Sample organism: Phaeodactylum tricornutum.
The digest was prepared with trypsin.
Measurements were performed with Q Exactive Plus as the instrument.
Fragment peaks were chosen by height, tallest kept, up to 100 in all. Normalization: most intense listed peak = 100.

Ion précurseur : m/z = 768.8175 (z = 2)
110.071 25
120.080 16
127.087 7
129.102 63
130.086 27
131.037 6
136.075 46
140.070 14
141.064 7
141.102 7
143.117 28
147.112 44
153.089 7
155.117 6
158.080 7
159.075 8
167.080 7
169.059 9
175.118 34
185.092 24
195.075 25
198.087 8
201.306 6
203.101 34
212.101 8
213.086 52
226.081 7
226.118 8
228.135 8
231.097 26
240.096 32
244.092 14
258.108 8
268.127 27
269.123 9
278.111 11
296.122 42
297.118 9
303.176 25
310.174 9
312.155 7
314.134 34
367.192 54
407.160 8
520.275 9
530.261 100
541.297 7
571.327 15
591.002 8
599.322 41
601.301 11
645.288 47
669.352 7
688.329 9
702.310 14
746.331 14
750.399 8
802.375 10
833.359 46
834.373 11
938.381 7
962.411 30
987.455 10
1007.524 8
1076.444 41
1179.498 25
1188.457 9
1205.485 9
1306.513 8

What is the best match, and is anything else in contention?
ETTENESTN[Deamidated]YGYK
Match probability: 99%

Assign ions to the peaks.
y1 (147.11), y2 (310.17), y3 (367.19), y4 (530.26), y5 (645.29), y6 (746.33), y7 (833.36), y8 (962.41), y9 (1076.44), y10 (1205.49), y11 (1306.51), b2 (231.10), y1-H2O (129.10), y1-NH3 (130.09), y10-NH3 (1188.46), b2-H2O (213.09), b3-H2O (314.13), a2 (203.10), EN-H2O internal (226.08), EN internal (244.09), imm(Y) (136.08)

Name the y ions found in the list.
y1, y2, y3, y4, y5, y6, y7, y8, y9, y10 and y11.

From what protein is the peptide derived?
Photosystem II protein D1 (psbA, A0T0G9), residues 226 to 238.